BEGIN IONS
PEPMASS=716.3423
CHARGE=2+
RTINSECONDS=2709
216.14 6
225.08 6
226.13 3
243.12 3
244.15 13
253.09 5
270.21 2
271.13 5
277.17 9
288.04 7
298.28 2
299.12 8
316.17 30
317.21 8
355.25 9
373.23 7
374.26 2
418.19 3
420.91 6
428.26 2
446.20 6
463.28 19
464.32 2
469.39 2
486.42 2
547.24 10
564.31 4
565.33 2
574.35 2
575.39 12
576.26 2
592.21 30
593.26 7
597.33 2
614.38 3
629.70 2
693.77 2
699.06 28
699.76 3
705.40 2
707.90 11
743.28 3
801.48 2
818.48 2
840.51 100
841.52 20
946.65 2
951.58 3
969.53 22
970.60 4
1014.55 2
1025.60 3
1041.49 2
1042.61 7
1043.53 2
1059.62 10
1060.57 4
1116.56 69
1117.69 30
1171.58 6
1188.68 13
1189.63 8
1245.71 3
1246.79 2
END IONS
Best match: WEFEPEQIEPK
Confidence: 99%
Could also be: none found
Mods: none
Elemental formula: C67H94N14O21
Calculated monoisotopic mass: 1430.6718 Da
Share of listed intensity explained: 76%
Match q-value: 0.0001
Annotated peaks:
840.51	y7
1116.56	y9
592.21	b4
1117.69	y9 isotope
316.17	b2
969.53	y8
841.52	y7 isotope
463.28	b3
1188.68	b9
244.15	y2
1059.62	b8
355.25	y3-H2O
299.12	b2-NH3 or y5-H2O²⁺
1189.63	b9 isotope
373.23	y3
1042.61	b8-NH3
593.26	b4 isotope
446.20	b3-NH3
1171.58	b9-NH3
420.91	y7²⁺
970.60	y8 isotope
564.31	a4
1060.57	b8 isotope
951.58	y8-H2O
1245.71	y10
614.38	y5
1043.53	b8-NH3 isotope
597.33	y5-NH3
486.42	y4
374.26	y3 isotope
1246.79	y10 isotope
464.32	b3 isotope
574.35	b4-H2O
1041.49	b8-H2O

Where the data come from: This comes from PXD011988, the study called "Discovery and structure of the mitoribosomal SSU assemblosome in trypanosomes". Species of origin: Trypanosoma brucei brucei TREU927. Sample details: strain: TREU927; material: affinity-purified mitoribosomal small subunit assembly intermediate. Cleavage enzyme: trypsin. Run on LTQ Orbitrap Elite. MS2 resolution: low (0.5 m/z tolerance).